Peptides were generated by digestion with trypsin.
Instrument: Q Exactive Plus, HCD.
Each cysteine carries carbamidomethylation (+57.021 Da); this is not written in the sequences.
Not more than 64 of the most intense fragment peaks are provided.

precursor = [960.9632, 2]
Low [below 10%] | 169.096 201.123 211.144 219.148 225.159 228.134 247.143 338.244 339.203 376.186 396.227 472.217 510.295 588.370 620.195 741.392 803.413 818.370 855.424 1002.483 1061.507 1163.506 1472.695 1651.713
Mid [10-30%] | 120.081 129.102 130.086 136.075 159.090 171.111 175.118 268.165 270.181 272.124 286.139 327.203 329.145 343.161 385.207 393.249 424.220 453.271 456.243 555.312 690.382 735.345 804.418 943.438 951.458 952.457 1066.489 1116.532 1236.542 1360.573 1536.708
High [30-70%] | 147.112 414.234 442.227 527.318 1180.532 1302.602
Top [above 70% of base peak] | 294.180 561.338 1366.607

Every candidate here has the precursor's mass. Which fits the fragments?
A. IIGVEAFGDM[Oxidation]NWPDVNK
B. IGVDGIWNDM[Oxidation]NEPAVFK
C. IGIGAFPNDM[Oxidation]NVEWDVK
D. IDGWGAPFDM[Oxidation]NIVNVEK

Chosen: B (IGVDGIWNDM[Oxidation]NEPAVFK).

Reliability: 99%
Fragment ions:
ion	m/z
y5	561.338
y11	1366.607
y2	294.180
y10	1180.532
y11-CH4SO	1302.602
b5	442.227
a5	414.234
a6	527.318
y1	147.112
b4	385.207
y1-H2O	129.102
y10-CH4SO	1116.532
precursor-NH3(2+)	952.457
b2	171.111
F immonium	120.081
y9	1066.489
b6	555.312
internal-DGI	286.139
y8	951.458
W immonium	159.090
internal-GVDG	329.145
y13	1536.708
y3	393.249
b12	1360.573
y1-NH3	130.086
internal-PAV	268.165
y7	804.418
internal-GVD	272.124
y6	690.382
b5-H2O	424.220
b3	270.181
b7	741.392
b8	855.424
y9-CH4SO	1002.483
internal-VF	247.143
internal-DGIW	472.217
y10-NH3	1163.506
internal-VF-CO	219.148
internal-PA	169.096